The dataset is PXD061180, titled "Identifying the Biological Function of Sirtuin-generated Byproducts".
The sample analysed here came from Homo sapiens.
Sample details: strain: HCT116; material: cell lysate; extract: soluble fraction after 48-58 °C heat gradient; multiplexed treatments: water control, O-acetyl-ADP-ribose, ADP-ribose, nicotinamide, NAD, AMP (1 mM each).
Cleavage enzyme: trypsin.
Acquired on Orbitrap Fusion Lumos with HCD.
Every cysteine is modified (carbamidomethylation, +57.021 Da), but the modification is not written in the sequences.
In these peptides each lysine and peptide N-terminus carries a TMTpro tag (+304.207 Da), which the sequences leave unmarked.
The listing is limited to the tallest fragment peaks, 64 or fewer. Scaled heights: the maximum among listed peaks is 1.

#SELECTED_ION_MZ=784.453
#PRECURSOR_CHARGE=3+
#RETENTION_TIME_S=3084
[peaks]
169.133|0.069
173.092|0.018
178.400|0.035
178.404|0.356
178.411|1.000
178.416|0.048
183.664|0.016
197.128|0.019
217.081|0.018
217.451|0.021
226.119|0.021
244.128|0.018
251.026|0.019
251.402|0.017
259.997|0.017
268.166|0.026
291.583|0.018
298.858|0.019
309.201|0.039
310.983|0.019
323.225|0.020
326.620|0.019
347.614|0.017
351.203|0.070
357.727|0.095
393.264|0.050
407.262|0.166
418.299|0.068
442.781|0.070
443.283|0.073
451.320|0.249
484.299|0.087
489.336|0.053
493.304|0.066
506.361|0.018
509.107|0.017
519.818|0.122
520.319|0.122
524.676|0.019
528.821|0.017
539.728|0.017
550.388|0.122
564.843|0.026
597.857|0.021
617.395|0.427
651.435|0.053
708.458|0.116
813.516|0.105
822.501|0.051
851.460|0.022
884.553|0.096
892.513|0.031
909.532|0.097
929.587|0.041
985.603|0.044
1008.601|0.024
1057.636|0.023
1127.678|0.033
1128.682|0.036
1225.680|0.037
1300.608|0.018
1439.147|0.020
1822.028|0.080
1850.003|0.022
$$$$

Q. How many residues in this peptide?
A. 18 residues.

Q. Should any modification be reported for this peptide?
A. Modifications to report: none.

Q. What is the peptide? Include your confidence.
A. IAQPVATAATDVSNGTVK
Est. probability: 0.99

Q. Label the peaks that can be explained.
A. 617.395: b3, 451.320: y1, 550.388: y2, 708.458: y4, 813.516: b5, 909.532: y6, 884.553: b6, 418.299: b1, 651.435: y3, 489.336: b2, 822.501: y5, 985.603: b7, 1128.682: b9 iso1, 1127.678: b9, 892.513: y6-NH3, 268.166: internal PVA, 1008.601: y7, 226.119: internal ATA-H2O, 244.128: internal ATA